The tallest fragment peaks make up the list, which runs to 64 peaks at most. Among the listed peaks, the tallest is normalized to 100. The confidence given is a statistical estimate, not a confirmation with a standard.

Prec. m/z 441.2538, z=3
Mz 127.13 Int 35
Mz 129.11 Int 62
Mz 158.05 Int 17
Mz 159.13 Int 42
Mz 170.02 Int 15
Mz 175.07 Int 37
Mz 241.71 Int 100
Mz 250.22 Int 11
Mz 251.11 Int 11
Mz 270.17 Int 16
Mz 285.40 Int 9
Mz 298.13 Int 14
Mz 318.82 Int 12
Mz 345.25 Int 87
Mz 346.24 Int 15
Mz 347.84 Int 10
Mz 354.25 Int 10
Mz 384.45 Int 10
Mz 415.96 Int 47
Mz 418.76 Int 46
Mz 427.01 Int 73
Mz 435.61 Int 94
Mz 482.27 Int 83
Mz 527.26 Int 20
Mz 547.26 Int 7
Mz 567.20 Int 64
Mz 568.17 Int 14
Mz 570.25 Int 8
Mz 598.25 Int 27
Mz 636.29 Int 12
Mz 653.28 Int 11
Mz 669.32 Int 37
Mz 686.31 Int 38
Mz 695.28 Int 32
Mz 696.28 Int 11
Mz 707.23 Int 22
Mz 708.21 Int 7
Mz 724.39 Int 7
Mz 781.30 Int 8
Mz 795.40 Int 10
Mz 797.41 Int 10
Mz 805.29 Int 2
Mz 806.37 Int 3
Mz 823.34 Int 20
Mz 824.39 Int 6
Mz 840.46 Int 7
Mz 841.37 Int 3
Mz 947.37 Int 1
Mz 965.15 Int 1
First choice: QREIAAK(carb)HGIR
Confidence: probable, 90%
Alternatives: none
Modifications: carbamylation on K7
Formula: C55H96N22O16
Theoretical neutral mass: 1320.7375 Da
Matched intensity: 46%
Bonds covered: 6 of 10
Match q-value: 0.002
Precursor neutral mass: 1320.740 Da
Residues whose order the peaks leave open: Q1-I4, G9-I10
Fragment annotation: 158.05 y1-NH3+; 175.07 y1+; 241.71 y4++; 270.17 y2-H2O+; 345.25 y3+; 435.61 precursor-H2O+++; 482.27 y4+; 527.26 b4+; 598.25 b5+; 636.29 y5-NH3+; 653.28 y5+; 669.32 b6+; 724.39 y6+; 795.40 y7+; 840.46 b7+; 841.37 b7+ 13C

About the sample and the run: The protease here was trypsin. Instrument = Orbitrap Fusion; fragmentation = HCD. Fragment m/z values are accurate only to about 0.5.